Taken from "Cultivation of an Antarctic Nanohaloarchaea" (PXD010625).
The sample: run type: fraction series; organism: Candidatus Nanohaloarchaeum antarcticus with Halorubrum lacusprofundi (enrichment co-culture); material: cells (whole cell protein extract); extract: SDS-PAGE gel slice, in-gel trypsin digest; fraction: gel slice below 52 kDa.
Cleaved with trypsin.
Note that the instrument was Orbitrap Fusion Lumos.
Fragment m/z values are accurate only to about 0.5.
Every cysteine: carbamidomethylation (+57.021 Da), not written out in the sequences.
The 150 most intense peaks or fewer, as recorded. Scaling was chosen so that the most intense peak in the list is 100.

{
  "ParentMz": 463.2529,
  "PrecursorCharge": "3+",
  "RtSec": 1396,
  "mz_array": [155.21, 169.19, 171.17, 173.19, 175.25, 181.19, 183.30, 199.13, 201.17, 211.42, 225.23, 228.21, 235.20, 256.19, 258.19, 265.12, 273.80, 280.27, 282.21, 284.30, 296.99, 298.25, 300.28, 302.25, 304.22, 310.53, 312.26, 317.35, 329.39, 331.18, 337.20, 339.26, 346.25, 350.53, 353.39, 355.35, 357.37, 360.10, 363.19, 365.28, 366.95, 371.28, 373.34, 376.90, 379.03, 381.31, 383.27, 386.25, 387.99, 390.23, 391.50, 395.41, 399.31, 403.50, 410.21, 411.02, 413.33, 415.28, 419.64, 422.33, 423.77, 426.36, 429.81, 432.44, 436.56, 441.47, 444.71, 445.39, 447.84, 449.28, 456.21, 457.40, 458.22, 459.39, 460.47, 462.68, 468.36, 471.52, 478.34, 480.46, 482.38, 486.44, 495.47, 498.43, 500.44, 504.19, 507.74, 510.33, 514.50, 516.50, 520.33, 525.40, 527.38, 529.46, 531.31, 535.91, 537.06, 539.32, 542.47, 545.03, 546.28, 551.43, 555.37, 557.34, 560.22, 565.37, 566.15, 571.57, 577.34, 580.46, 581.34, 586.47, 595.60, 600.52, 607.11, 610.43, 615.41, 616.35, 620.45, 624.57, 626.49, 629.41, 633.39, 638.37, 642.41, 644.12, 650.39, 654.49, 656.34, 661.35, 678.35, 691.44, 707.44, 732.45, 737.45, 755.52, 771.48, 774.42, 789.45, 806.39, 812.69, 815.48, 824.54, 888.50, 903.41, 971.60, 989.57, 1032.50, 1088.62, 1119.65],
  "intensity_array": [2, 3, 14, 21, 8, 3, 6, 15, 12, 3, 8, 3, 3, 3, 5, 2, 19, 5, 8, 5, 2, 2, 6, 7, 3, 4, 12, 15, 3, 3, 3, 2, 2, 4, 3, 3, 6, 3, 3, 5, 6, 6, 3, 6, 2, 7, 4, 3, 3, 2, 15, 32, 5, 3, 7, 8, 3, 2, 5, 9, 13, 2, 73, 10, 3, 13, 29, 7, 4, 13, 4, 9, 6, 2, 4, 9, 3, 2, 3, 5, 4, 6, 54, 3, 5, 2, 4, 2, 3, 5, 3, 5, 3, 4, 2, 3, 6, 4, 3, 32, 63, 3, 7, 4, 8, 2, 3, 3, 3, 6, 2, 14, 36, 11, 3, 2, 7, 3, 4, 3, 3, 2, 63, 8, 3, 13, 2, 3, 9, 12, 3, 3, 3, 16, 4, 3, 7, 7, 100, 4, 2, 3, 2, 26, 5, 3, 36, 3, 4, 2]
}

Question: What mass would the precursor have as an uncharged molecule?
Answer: M = (m/z − 1.00728) × 3 = 1386.737 Da.

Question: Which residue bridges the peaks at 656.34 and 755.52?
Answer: Spacing 99.18 -> valine (V), residue mass 99.07.

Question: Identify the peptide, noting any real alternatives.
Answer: TPTVTVGVSPHHR
Conf.: 0.99

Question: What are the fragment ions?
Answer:
a2: 171.17
y1: 175.25
b2: 199.13
y4++: 273.80
y2: 312.26
y5++: 317.35
y7++: 395.41
b4: 399.31
y12+++: 429.81
y8++: 444.71
y3: 449.28
precursor-H2O+++: 457.40
y9++: 495.47
y10++: 545.03
y4: 546.28
y11-H2O++: 586.47
y11++: 595.60
y5: 633.39
b7-H2O: 638.37
y12++: 644.12
b7: 656.34
y6: 732.45
b8: 755.52
y7: 789.45
y8: 888.50
y9: 989.57
y10: 1088.62